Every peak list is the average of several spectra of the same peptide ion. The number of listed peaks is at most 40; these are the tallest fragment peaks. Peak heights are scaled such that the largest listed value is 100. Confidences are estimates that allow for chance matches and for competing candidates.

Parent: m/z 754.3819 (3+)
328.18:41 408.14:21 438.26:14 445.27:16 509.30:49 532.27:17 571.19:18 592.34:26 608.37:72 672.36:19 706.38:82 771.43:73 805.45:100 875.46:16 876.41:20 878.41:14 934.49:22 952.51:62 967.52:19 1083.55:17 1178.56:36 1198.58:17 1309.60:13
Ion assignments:
y4	445.27
y5	592.34
y6	706.38
y7	805.45
y8	952.51
y9	1083.55
y10	1198.58
b5	438.26
b6	509.30
b7	608.37
b8	771.43
b9	934.49
b11	1178.56
b12	1309.60
internal YED	408.14
internal YYED	571.19
Call: VPVAAAVYYEDMFVNFNIAK
ID confidence: 0.99
Lower-ranked matches: none in contention
Formula: C107H157N23O29S
Bond coverage: 12 of 19
Order taken from the database: V1-A5, N17-K20

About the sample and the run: The sample derives from Zea mays. Fragmentation used: CID.